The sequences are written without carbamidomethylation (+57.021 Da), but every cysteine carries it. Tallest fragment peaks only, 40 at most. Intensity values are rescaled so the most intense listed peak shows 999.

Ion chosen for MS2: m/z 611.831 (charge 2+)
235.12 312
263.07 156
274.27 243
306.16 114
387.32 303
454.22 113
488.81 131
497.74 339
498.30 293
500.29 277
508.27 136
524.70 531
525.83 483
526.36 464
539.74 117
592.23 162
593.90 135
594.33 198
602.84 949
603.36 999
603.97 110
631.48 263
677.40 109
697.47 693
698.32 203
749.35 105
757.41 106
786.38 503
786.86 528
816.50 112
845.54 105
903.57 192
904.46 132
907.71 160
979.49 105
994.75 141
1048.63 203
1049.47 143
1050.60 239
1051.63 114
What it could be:
- TAFSNAMLLVR, probability 99%
PTMs: none
Theoretical neutral mass: 1221.6540 Da
Explained intensity: 31%
Bonds covered: 8 of 10
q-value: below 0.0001
From protein: ubiquitinyl hydrolase 1 (AB1Y20_014561, A0AB34IED0)
Protein's organism: Prymnesium parvum
Precursor neutral mass: 1221.647 Da
Residues whose order the peaks leave open: T1-A2, N5-A6
Identified fragments: prec-H2O^2 (602.84) | y3 (387.32) | y4 (500.29) | y5 (631.48) | y2 (274.27) | y9 (1050.60) | b10 (1048.63) | y8 (903.57) | b6 (592.23) | b10 13C (1049.47) | y8 13C (904.46) | y9 13C (1051.63) | y7 (816.50)

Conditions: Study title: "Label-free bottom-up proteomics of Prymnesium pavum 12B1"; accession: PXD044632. The sample derives from Prymnesium parvum. Sample conditions: strain: 12B1; material: lyophilized cell pellet; extract: tryptic peptides (urea/SDS lysate). Proteolytic enzyme: trypsin. Instrument: Orbitrap Fusion (fragmentation by CID). Fragment tolerance: 0.5 m/z.